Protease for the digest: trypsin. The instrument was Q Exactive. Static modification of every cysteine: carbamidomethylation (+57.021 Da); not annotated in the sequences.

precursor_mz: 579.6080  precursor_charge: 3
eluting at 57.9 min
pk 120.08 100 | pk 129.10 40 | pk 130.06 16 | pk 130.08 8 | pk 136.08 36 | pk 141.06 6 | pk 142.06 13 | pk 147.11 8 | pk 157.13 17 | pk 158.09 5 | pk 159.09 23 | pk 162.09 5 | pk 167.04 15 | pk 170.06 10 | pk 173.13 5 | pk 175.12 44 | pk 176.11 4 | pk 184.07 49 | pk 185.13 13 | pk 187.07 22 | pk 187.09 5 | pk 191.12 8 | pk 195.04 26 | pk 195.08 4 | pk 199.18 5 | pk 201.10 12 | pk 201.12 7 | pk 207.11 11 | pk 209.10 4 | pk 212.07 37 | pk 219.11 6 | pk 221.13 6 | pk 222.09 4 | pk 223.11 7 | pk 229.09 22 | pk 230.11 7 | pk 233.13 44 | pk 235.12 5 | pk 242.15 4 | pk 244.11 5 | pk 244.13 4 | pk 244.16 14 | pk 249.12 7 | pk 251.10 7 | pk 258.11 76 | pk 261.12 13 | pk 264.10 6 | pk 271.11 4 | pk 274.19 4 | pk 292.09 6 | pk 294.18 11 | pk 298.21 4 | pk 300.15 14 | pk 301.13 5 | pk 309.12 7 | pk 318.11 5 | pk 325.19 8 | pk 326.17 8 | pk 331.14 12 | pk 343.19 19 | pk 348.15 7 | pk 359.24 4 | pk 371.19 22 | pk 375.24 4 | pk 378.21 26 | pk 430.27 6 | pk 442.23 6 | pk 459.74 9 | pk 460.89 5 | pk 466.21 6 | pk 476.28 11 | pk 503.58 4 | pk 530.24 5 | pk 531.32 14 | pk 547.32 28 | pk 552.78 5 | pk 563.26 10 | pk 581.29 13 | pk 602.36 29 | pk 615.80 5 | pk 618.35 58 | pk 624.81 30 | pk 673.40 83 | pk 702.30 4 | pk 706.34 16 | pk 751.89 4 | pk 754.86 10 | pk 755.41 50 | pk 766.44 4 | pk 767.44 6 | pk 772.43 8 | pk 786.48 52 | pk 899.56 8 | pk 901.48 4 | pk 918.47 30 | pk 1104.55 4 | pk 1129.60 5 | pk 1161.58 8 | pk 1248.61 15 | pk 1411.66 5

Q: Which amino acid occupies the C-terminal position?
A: Arginine [R].

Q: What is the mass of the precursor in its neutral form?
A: The expression (m/z − 1.00728) × 3 evaluates to 1735.802 Da.

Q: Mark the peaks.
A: 175.12 = y1, 274.19 = y2, 375.24 = y3, 476.28 = y4, 547.32 = y5, 618.35 = y6, 755.41 = y7, 378.21 = y7++, 918.47 = y8, 459.74 = y8++, 1104.55 = y9, 552.78 = y9++, 1161.58 = y10, 581.29 = y10++, 1248.61 = y11, 624.81 = y11++, 1411.66 = y12, 706.34 = y12++, 754.86 = y13++, 503.58 = y13+++, 229.09 = b2, 158.09 = y1-NH3, 615.80 = y11-H2O++, 212.07 = b2-NH3, 309.12 = b3-NH3, 201.10 = a2, 244.13 = AAT internal, 331.14 = SGW internal, 348.15 = PYS internal, 136.08 = imm. Y, 159.09 = imm. W

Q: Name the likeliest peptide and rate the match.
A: {"NNPYSGWYHAATTVR": "very strong, 99%"}